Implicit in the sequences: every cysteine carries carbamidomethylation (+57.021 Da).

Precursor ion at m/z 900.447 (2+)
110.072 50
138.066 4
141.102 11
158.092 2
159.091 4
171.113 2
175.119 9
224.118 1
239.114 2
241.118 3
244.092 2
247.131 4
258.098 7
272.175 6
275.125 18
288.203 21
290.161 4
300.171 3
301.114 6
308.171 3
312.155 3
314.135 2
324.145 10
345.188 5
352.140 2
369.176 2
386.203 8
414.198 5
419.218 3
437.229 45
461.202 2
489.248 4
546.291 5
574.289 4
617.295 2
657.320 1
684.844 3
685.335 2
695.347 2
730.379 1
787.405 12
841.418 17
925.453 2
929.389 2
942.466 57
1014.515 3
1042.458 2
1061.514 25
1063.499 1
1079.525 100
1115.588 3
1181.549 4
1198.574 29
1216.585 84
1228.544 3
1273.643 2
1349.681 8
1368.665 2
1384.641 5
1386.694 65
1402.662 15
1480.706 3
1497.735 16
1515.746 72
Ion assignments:
* 175.119 = y(1) +R
* 345.188 = y(3) +P(ox)G
* 489.248 = y(5) +GS
* 617.295 = y(6) +Q
* 730.379 = y(7) +L
* 787.405 = y(8) +G
* 1014.515 = y(10) +NI
* 1115.588 = y(11) +T
* 1273.643 = y(13) +GT
* 1386.694 = y(14) +P(ox)
* 244.092 = b(3) +GDA
* 301.114 = b(4) +G
* 414.198 = b(5) +L
* 1368.665 = b(15)
* 158.092 = y(1)-NH3
* 684.844 = y(14)-H2O^2
* 685.335 = y(14)-NH3^2
* 386.203 = a(5)
Putative peptide: GDAGLP(ox)GTTNIGLQGSP(ox)GR
Estimated probability: 75%
Precursor neutral mass: 1798.879 Da

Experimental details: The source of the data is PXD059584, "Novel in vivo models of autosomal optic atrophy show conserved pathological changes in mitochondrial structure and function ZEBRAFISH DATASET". The sample material stems from Danio rerio. Sample conditions: material: larval heads. The sample was digested using trypsin. Spectra were acquired on Q Exactive. Where isotope peaks gave a fragment's charge, it was converted to its singly charged m/z.